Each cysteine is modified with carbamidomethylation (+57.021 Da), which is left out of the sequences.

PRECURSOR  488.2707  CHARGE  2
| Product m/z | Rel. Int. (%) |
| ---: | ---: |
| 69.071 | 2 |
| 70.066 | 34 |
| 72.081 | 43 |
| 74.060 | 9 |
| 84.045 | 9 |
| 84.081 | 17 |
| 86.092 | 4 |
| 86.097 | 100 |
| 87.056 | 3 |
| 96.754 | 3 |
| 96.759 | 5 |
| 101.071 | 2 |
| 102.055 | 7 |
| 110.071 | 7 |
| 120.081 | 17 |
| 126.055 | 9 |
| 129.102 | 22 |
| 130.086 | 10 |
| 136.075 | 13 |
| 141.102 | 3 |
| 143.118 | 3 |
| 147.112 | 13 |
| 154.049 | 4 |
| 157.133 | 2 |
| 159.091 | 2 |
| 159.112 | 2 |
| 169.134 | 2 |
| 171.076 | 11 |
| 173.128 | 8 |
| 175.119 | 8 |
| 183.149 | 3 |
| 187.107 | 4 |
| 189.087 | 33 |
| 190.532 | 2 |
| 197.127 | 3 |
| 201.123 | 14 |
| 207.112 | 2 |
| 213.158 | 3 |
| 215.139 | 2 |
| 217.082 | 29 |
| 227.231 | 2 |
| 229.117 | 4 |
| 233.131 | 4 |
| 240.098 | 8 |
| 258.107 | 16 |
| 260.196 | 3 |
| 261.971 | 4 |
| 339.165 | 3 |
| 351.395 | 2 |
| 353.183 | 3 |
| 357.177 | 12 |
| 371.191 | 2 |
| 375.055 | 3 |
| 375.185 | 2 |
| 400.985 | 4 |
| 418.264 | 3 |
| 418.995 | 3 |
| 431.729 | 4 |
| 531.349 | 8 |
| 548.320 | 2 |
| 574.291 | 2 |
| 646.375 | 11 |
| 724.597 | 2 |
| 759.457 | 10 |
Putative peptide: SEIDLASIK, 99%
Chemical formula: C42H74N10O16 | Calculated monoisotopic mass: 974.5284 Da | Backbone bonds with an ion: 6 of 8 | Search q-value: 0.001 | Observed mass: 974.527 Da | Order taken from the database: S1-E2, A6-S7
Fragment annotation: 147.112 -> y1 | 260.196 -> y2 | 418.264 -> y4 | 531.349 -> y5 | 646.375 -> y6 | 759.457 -> y7 | 217.082 -> b2 | 129.102 -> y1-H2O | 130.086 -> y1-NH3 | 201.123 -> y4-NH3++ | 189.087 -> a2 | 84.045 -> Imm-E-H2O | 84.081 -> Imm-K-NH3 | 86.097 -> Imm-L/I | 102.055 -> Imm-E

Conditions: Sample from Trichoplax sp. H2. Sample details: material: whole animals. Protease: trypsin. The instrument in this experiment was Q Exactive; ions were fragmented by HCD.